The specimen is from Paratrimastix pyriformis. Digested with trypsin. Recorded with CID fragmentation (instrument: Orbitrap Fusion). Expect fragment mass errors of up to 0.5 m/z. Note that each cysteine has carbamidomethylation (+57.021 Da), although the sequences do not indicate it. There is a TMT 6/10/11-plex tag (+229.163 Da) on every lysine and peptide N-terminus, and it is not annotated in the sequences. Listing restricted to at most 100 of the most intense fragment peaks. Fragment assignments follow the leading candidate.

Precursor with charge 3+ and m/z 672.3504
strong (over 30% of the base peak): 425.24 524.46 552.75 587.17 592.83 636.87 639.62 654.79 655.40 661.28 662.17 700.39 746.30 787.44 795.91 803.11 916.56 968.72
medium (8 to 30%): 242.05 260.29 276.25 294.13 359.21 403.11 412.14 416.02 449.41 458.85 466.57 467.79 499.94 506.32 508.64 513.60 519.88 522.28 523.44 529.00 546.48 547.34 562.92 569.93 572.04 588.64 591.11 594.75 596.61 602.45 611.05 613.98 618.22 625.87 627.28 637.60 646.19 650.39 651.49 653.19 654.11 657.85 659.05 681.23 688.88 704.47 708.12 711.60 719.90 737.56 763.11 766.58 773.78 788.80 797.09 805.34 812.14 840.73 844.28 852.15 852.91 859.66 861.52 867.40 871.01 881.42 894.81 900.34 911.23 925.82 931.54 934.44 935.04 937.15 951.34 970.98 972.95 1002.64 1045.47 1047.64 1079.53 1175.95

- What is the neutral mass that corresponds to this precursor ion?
  Taking the proton mass 1.00728 off the m/z and then multiplying by 3 gives 2014.029 Da.

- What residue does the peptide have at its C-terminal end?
  F, that is, phenylalanine.

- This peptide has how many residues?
  Number of residues: 16.

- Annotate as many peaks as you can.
  425.24 y3, 524.46 y4, 588.64 b9^2, 639.62 y5, 840.73 y7, 925.82 b15^2, 968.72 y9, 1175.95 b9

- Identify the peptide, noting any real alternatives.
  ITFITELGANSDVMQF
Match confidence: 0.99

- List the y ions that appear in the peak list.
  y3, y4, y5, y7 and y9.

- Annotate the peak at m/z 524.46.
  Identity of m/z 524.46: y4 - the last 4 residues (VMQF), charge 1+.